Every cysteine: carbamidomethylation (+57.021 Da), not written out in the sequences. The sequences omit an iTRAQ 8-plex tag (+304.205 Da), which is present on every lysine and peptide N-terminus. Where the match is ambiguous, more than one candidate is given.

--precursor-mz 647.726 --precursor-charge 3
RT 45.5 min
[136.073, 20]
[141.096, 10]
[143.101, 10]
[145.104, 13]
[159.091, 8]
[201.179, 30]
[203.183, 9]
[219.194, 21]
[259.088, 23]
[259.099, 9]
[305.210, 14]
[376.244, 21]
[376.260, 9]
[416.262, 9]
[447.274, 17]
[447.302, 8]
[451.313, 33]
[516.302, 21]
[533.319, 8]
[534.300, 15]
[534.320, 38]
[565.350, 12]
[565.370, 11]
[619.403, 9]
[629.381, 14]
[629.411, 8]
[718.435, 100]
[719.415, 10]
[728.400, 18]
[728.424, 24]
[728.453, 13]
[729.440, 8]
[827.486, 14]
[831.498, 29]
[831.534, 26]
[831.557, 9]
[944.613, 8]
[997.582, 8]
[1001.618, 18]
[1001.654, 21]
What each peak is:
451.31 y1
565.37 y2
728.42 y3
827.49 y4
997.58 y6
376.24 b1
534.32 b3
718.44 b5
831.53 b6
944.61 b7
1001.62 b8
516.30 b3-H2O
629.38 b4-H2O
136.07 immonium Y
305.21 cleaved tag
Assignment: AASLALLGIVYNK
Probability correct: 0.99
Competing matches: -
Modifications: only the fixed ones | Chemical formula: C76[13C]14H153N21[15N]2O23 | Calculated mass: 1940.1920 Da | Order not fixed by the main ion series: A2-S3, L4-A5

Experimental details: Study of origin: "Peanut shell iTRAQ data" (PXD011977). Sample source (organism): Arachis hypogaea. Sample conditions: run type: fraction series; material: shell; extract: high-pH reversed-phase peptide fraction; itraq channels: mixed treatment conditions. The proteins were cleaved with trypsin. Measurements were performed with TripleTOF 5600 as the instrument.